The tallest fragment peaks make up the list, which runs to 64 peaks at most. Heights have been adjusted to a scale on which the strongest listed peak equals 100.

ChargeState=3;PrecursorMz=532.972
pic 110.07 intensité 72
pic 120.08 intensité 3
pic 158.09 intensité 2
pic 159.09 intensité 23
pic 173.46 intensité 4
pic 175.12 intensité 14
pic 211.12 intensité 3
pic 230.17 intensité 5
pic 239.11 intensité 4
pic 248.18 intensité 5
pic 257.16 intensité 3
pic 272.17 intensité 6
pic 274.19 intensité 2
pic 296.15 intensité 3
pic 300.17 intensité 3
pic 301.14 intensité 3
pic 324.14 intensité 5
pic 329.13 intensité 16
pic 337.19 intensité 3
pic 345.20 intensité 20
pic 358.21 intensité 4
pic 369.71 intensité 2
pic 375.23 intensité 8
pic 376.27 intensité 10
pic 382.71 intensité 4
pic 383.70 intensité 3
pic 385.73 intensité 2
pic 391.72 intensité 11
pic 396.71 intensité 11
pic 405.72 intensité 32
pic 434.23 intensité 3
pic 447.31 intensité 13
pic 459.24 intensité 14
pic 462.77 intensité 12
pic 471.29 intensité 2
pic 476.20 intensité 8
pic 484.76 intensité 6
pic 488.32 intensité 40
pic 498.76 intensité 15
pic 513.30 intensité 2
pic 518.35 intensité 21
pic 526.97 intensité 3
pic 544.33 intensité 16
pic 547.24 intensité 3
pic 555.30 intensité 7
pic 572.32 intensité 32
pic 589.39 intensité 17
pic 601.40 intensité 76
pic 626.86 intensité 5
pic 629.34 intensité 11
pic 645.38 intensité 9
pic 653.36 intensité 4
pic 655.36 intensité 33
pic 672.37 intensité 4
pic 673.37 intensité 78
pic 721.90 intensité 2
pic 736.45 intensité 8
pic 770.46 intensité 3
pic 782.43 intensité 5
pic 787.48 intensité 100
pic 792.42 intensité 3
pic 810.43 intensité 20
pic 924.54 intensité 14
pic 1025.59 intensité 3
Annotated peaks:
ion	m/z
H immonium	110.07
y1-NH3	158.09
W immonium	159.09
y1	175.12
int(TH-CO)	211.12
cleaved tag	230.17
int(TH)	239.11
y2-NH3	257.16
int(WI-CO)	272.17
y2	274.19
int(HW-CO)	296.15
int(WI)	300.17
int(HW)	324.14
b1	345.20
y3-NH3	358.21
y3	375.23
y6-NH3(2+)	385.73
b6-H2O(2+)	396.71
b6(2+)	405.72
b3	459.24
y7(2+)	462.77
y4-NH3	471.29
y4	488.32
b7(2+)	498.76
y8(2+)	513.30
parent-H2O(3+)	526.97
a4	544.33
b8(2+)	555.30
b4	572.32
y5	601.40
y11(2+)	626.86
a5	645.38
b10-H2O(2+)	653.36
b5-H2O	655.36
b5	673.37
y6-NH3	770.46
a6	782.43
y6	787.48
b6-H2O	792.42
b6	810.43
y7	924.54
y8	1025.59
Proposed peptide: [+229.1629]-N[+0.9840]GGITHWILTVR
Reliability: 99%
Theoretical neutral mass: 1595.8987 Da
Share of listed intensity explained: 82%
Backbone bonds with an ion: 10 of 11
Protein's organism: Chaetomium thermophilum
Stretches of unproven order: none

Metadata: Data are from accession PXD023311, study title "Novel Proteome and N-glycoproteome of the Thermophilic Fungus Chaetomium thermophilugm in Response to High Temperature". The specimen is from Thermochaetoides thermophila. Sample details: strain: CGMCC 3.17990; material: mycelium; medium: CCM medium; time: 3 days growth; temperature: 30, 50 and 55 °C mixed in one TMT set; fraction: 4. Proteins were digested with trypsin. The fragmentation method was HCD, and the measurements were made on Q Exactive Plus.